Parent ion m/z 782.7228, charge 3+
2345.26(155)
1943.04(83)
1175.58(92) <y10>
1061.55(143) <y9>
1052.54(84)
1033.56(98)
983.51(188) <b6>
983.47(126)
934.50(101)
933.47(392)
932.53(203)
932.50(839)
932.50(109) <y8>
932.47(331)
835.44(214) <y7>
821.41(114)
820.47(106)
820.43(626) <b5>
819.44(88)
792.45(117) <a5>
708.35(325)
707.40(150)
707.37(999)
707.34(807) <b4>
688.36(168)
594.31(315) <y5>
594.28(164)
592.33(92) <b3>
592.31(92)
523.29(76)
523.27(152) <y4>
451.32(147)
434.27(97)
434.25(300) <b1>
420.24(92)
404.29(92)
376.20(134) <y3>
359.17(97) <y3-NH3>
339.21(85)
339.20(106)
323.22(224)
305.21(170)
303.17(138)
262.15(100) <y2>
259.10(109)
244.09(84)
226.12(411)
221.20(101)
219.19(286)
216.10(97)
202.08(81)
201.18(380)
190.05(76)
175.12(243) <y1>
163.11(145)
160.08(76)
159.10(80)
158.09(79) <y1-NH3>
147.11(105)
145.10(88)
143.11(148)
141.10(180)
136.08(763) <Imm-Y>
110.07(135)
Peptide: [iTRAQ8plex]-ETGDIYSTNEPQLAFNSR (prob. 99%)
Molecular formula: C94[13C]7H156N27[15N]O36
Monoisotopic mass: 2345.1442 Da
Mass error: +1.0 ppm
Share of listed intensity explained: 35%
Backbone bonds with an ion: 14 of 17
Observed mass: 2345.147 Da
Residues the ladder does not order: T2-G3, S7-T8, Q12-L13

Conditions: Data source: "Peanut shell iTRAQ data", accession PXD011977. Organism of origin: Arachis hypogaea. Conditions of this sample: run type: fraction series; material: shell; extract: high-pH reversed-phase peptide fraction; itraq channels: mixed treatment conditions. The peptides result from digestion with trypsin. What were the spectra measured on? TripleTOF 5600.